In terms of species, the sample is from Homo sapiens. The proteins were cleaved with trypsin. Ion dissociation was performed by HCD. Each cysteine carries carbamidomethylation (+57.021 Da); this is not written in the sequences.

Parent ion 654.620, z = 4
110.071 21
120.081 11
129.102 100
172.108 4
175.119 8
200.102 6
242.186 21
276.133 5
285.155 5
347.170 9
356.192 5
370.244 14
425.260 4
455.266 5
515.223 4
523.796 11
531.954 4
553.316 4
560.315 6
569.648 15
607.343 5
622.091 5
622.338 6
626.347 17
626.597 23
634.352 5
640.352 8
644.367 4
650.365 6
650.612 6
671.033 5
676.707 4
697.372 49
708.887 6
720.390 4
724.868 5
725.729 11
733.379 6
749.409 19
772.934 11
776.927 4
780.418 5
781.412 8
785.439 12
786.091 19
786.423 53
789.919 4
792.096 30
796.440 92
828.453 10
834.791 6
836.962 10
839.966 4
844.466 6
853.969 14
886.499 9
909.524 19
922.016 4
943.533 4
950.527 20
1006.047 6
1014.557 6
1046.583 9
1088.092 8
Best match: IKQAFQGAVQKELQHIVGSQHIR
How sure: 0.99
Modifications: none
Monoisotopic mass: 2614.4456 Da
Matched intensity: 71%
Backbone bonds with an ion: 20 of 22
From protein: Tumor necrosis factor ligand superfamily member 11 (TNFSF11, O14788)
Location: 119-141
Observed mass: 2614.451 Da
Identified fragments:
110.071  Imm-H
120.081  Imm-F
172.108  QA-28 internal
175.119  y1
200.102  QA internal
242.186  b2
276.133  FQ internal
347.170  QAF internal
356.192  QGAV internal
370.244  b3
425.260  y3
455.266  y8(2+)
523.796  y9(2+)
553.316  y4
569.648  b15(3+)
607.343  b16(3+)
622.338  y5-18
626.347  y22(4+)
626.597  y22(4+) isotope
640.352  y5
644.367  y11(2+)
650.365  precursor-17(4+)
650.612  precursor-17(4+) isotope
676.707  y18(3+)
697.372  y6
708.887  y12(2+)
725.729  y19(3+)
749.409  y20(3+)
772.934  y13(2+)
776.927  b14-17(2+)
785.439  b14(2+)
792.096  y21(3+)
796.440  y7
828.453  y14-17(2+)
834.791  y22(3+)
836.962  y14(2+)
844.466  b8
853.969  b15(2+)
886.499  y15(2+)
909.524  y8
922.016  y16(2+)
943.533  b9
950.527  y17(2+)
1006.047  y18-17(2+)
1014.557  y18(2+)
1046.583  y9
1088.092  y19(2+)